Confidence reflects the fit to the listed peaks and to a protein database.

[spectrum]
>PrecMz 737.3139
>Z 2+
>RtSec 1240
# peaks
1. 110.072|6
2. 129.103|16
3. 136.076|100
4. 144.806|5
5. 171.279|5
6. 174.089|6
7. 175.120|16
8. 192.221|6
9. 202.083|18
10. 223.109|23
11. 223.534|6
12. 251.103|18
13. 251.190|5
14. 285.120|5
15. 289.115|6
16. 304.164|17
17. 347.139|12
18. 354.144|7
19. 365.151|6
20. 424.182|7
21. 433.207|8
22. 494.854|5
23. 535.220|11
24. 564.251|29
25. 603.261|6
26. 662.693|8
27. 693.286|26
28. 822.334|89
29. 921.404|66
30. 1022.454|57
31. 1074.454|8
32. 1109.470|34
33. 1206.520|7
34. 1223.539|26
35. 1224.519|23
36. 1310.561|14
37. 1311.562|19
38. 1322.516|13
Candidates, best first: {"YSNSTVEEMEER": 0.99}
Bond coverage: 11 of 11; Measured neutral mass: 1472.613 Da
Assigned peaks:
y1: 175.120
y2: 304.164
y3: 433.207
y4: 564.251
y5: 693.286
y6: 822.334
y7: 921.404
y8: 1022.454
y9: 1109.470
y10: 1223.539
y11: 1310.561
b2: 251.103
b3: 365.151
y10-NH3: 1206.520
y10-H2O++: 603.261
b3-H2O: 347.139
b5-H2O: 535.220
a2: 223.109
internal SN-CO: 174.089
internal SN: 202.083
internal SNS: 289.115
imm. Y: 136.076
y11 13C: 1311.562

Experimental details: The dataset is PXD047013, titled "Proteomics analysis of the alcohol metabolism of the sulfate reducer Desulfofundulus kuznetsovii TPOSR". In terms of species, the sample is from Desulfofundulus sp. TPOSR. Experimental condition: strain: TPOSR (DSM 110707); genome: GCF_011393055.1; material: cells; treatment: lactate (20 mM) as electron donor; time: mid-exponential phase. Proteolysis: trypsin. Mass spectrometer Orbitrap Exploris 480, fragmentation HCD.